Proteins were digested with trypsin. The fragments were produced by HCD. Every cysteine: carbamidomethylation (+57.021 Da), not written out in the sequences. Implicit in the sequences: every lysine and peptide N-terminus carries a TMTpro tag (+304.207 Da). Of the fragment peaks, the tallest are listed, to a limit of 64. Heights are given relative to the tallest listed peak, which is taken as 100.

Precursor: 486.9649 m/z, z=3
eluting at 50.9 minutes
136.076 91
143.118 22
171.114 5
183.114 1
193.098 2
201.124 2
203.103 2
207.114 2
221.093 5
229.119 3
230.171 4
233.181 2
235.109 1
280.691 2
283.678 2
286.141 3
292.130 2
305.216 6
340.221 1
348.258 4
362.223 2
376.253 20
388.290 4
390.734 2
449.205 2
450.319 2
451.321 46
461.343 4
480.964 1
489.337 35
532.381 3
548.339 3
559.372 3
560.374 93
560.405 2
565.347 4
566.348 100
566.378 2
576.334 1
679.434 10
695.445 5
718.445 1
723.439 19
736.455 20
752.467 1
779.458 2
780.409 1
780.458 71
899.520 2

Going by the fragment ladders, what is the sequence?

With a charge of 3+, the precursor at m/z 486.9649 amounts to 1457.873 Da as a neutral molecule.

The y series goes from the C-terminus, and its starting value is water plus a proton (19.018):
y1 451.321: +432.303 = K(+304.21)
y2 566.348: +115.027 = D
y3 679.434: +113.086 = L/I
y4 736.455: +57.021 = G
y5 899.520: +163.065 = Y
How far from the last y ion to MH+? 559.36 = possibly R + V, after taking off the terminal +304.21

b series read N-terminus first; origin at a proton (1.007):
b1 376.253: +375.246 = A with the terminal +304.21
b2 489.337: +113.084 = L/I
b3 560.374: +71.037 = A
b4 723.439: +163.065 = Y
b5 780.458: +57.019 = G
The whole peptide (MH+ - H2O) lies 660.41 above the last b ion, matching a gap, not read here

Sequence matched: AIAYGLDK (theoretical mass 1457.874 Da). Note that the steps do not separate L from I.

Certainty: probable
Alternative assignments: ALAYGLDK (outside chance)
Fragment assignments (first sequence): y1+ (451.321) | y2+ (566.348) | y2++ (283.678) | y3+ (679.434) | y3++ (340.221) | y4+ (736.455) | y5+ (899.520) | b1+ (376.253) | b2+ (489.337) | b3+ (560.374) | b4+ (723.439) | b5+ (780.458) | y2-H2O+ (548.339) | y4-H2O+ (718.445) | a1+ (348.258) | a2+ (461.343) | a3+ (532.381) | a4+ (695.445) | a5+ (752.467) | p-H2O+++ (480.964) | int GL-CO (143.118) | int GL (171.114) | int YG-CO (193.098) | int LD-CO (201.124) | int AY-CO (207.114) | int YG (221.093) | int LD (229.119) | int AY (235.109) | int GLD (286.141) | int AYG (292.130) | int YGLD (449.205) | imm. Y (136.076) | whole tag (305.216)